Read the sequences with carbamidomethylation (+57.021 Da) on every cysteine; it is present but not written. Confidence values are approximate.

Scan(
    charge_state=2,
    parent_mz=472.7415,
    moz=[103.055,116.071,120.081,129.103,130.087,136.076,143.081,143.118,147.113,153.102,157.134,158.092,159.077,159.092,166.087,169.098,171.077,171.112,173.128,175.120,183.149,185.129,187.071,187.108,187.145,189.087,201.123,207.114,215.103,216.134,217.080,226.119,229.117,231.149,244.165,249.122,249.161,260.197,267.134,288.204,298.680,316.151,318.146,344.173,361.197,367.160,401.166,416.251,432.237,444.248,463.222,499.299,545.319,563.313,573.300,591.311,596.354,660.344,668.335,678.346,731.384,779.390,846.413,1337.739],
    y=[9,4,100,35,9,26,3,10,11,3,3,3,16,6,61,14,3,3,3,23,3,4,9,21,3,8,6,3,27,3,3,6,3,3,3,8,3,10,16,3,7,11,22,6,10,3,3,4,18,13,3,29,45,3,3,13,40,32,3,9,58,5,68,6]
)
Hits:
1) KSEVFSTF	confident, 99%
Modified residues: none
Theoretical neutral mass: 943.4651 Da
Mass error: +3.5 ppm
Share of listed intensity explained: 31%
Protein match: Hsp70-like protein (BJF96_g302, A0A2J8E5I6)
Observed mass: 943.468 Da
Residues the ladder does not order: K1-S2, E3-V4
Annotation: imm F at 120.081 | y1 at 166.087 | b2 at 216.134 | y2-H2O at 249.122 | y2 at 267.134 | internal SEV at 316.151 | a4 at 416.251 | b4 at 444.248 | internal SEVF at 463.222 | b5-H2O at 573.300 | b5 at 591.311 | b6-H2O at 660.344 | b6 at 678.346 | b7 at 779.390

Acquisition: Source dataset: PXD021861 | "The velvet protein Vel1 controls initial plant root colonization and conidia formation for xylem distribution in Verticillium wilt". The sample derives from Verticillium dahliae JR2. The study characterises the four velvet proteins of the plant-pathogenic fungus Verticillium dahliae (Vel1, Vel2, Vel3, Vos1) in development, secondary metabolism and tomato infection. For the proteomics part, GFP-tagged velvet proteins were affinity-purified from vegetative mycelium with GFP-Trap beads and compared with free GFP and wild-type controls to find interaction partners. Conditions of this sample: strain: JR2; material: mycelium; medium: potato dextrose medium; time: 72 h growth; extract: GFP-Trap affinity pull-down. Enzyme: trypsin. Acquired on Q Exactive HF. Processing: isotope clusters collapsed and converted to charge 1; other peaks left as measured.